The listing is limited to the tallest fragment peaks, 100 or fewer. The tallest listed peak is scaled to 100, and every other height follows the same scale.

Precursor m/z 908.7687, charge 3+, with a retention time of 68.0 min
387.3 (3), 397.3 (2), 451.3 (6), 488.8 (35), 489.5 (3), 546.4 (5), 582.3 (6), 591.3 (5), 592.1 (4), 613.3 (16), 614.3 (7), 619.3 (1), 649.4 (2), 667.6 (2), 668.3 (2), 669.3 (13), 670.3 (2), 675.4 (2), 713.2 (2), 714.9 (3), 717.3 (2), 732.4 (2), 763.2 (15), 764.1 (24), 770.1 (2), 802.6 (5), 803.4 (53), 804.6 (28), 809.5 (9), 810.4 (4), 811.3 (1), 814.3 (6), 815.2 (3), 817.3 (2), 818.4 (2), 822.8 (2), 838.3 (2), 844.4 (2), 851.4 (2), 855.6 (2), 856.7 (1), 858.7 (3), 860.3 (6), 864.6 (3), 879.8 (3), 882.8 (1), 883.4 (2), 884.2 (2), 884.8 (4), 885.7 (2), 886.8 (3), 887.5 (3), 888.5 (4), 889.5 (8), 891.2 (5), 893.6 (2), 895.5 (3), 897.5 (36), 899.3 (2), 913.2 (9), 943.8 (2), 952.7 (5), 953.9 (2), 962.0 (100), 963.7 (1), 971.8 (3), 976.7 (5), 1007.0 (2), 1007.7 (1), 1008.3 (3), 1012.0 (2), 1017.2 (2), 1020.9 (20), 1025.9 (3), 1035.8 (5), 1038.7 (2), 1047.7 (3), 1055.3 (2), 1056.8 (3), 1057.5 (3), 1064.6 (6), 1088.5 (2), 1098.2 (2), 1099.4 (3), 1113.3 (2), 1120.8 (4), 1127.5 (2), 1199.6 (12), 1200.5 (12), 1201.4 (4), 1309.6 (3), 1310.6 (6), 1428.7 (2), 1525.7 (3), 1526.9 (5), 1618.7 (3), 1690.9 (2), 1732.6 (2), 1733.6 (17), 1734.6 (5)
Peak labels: {"387.3": "y3+", "613.3": "y5+", "809.5": "y7+", "1525.7": "y13+", "763.2": "y13++", "913.2": "y16++", "675.4": "b3+", "803.4": "b4+", "1199.6": "b8+", "976.7": "y18-H3PO4++", "1120.8": "b18-H3PO4++", "614.3": "y5+ iso1", "810.4": "y7+ iso1"}
First choice: [TMTpro]-SPWQPPTTPS[Phospho]PEPEPVPEPDR - 0.98
Formula: C113[13C]7H180N27[15N]2O41P; Theoretical neutral mass: 2723.2805 Da; Intensity explained: 22%; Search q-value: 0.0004; From protein: Protein-glutamine gamma-glutamyltransferase K (Tgm1, A0A0R4J293); Position in protein: 14-34; Organism: Mus musculus; Order taken from the database: S1-W3, P6-T8, P9-E14, P15-V16, P17-E18, P19-R21

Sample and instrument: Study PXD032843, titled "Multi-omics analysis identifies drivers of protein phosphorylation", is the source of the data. The sample was obtained from Mus musculus. Conditions of this sample: strain: Collaborative Cross strains (mixed in multiplex); material: kidney; treatment: fasted 6 hours; extract: Fe-NTA phosphopeptide enrichment; multiplexed samples: male and female mice of 58 Collaborative Cross strains plus pooled reference. The proteins underwent trypsin digestion. Fragmentation by CID. Low-resolution MS/MS; allow 0.5 m/z on fragment masses.